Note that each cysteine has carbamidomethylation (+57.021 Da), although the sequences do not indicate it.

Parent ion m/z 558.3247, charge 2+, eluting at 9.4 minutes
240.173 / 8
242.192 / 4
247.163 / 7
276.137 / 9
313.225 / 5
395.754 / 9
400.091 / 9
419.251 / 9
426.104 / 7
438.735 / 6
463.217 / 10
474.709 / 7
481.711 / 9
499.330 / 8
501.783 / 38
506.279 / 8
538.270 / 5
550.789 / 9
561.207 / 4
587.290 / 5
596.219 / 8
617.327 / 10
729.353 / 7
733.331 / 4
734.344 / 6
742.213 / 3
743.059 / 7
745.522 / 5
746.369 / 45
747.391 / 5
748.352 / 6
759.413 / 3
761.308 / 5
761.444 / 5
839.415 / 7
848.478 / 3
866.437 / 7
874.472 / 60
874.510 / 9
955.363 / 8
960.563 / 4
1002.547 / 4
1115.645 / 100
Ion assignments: 617.33 y5 | 746.37 y6 +E | 874.47 y7 +K | 1002.55 y8 +K | 501.78 y8++ | 499.33 b4 | 729.35 y6-NH3 | 1115.65 prec
Candidate peptides:
- IKKELEEAR | 99%
Theoretical neutral mass: 1114.6346 Da | Share of listed intensity explained: 55% | Bond coverage: 4 of 8 | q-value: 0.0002 | Species: Brucella abortus | Neutral mass: 1114.635 Da | Order not fixed by the main ion series: L5-R9

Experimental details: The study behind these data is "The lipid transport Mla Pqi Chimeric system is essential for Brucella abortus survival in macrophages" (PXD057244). This one is from Brucella abortus. Sample conditions: material: cell lysate; extract: Strep-tag affinity pull-down of MpcA (MagStrep XT beads). Enzymatic digestion was performed using trypsin. Note that the instrument was timsTOF Pro.